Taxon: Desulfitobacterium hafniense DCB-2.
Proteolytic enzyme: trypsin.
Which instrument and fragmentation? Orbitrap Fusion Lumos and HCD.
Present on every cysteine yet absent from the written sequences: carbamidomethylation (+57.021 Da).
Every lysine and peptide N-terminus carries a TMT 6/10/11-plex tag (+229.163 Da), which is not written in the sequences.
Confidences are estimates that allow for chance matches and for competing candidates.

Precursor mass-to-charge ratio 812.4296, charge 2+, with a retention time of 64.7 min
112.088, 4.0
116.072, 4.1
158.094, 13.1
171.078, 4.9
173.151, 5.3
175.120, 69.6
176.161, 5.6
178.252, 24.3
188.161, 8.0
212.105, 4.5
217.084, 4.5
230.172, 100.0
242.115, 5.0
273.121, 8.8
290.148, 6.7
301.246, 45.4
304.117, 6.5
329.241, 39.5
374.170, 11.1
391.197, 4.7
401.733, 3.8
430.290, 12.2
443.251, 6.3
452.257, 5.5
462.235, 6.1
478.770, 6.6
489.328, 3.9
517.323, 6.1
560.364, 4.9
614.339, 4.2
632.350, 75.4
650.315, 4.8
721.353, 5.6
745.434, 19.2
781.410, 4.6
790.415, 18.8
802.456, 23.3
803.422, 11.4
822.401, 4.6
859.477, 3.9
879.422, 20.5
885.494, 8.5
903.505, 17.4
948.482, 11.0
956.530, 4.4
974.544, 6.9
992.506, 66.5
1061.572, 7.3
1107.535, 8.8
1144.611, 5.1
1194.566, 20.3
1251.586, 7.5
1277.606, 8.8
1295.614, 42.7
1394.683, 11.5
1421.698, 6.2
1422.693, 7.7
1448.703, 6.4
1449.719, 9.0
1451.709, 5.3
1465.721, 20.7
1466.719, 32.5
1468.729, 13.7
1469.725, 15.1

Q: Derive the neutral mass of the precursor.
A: (m/z − 1.00728) × 2 = 1622.845 Da.

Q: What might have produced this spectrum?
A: VTSDIGTASTATDR [confident, 99%]

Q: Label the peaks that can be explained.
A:
112.088 → immonium R-NH3
158.094 → y1-NH3
175.120 → y1
217.084 → internal TD
230.172 → intact tag
273.121 → y2-NH3
290.148 → y2
301.246 → a1
304.117 → internal TSD
329.241 → b1
374.170 → y3-NH3
391.197 → y3
430.290 → b2
462.235 → y4
489.328 → a3
517.323 → b3
614.339 → b4-H2O
632.350 → b4
650.315 → y6
721.353 → y7
745.434 → b5
802.456 → b6
803.422 → precursor-H2O^2
822.401 → y8
879.422 → y9
885.494 → b7-H2O
903.505 → b7
956.530 → b8-H2O
974.544 → b8
992.506 → y10
1061.572 → b9
1107.535 → y11
1144.611 → b10-H2O
1194.566 → y12
1277.606 → y13-H2O
1295.614 → y13

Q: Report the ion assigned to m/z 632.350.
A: At m/z 632.350 the ion is b4, which denotes the first 4 residues (VTSD), charge 1+.